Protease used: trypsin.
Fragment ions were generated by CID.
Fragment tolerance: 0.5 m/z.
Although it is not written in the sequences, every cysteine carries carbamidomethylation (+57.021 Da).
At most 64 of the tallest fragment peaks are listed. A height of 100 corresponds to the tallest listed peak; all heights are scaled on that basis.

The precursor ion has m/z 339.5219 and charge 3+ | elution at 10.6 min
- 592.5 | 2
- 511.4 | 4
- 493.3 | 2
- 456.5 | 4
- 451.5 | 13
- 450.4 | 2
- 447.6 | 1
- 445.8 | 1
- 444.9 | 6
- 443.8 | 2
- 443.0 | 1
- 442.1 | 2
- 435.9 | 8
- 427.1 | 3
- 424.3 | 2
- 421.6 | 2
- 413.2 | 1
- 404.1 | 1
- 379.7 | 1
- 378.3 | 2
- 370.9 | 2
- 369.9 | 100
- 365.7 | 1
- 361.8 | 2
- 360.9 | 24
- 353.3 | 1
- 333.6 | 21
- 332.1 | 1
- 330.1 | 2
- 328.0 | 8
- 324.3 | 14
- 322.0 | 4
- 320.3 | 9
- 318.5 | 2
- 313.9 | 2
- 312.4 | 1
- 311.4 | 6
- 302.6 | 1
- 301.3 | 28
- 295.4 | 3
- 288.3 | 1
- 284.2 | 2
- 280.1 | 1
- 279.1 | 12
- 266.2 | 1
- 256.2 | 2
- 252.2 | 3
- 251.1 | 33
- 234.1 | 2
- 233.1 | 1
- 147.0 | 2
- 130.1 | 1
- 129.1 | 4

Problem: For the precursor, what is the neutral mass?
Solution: 1015.544 Da, which is the difference m/z − 1.00728 multiplied by 3.

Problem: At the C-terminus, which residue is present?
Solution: K = lysine.

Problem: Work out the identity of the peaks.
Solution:
m/z 129.1: y1-H2O
m/z 251.1: a2
m/z 279.1: b2
m/z 284.2: y2
m/z 301.3: y7^3+
m/z 320.3: y5^2+
m/z 333.6: precursor-H2O^3+
m/z 369.9: y6^2+
m/z 435.9: b7^2+
m/z 451.5: y7^2+
m/z 511.4: y4

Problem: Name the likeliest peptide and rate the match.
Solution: DYVKNIHK
Confidence in the match: 0.99

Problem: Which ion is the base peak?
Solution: For m/z 369.9, the assignment is y6^2+: the last 6 residues (VKNIHK), charge 2+.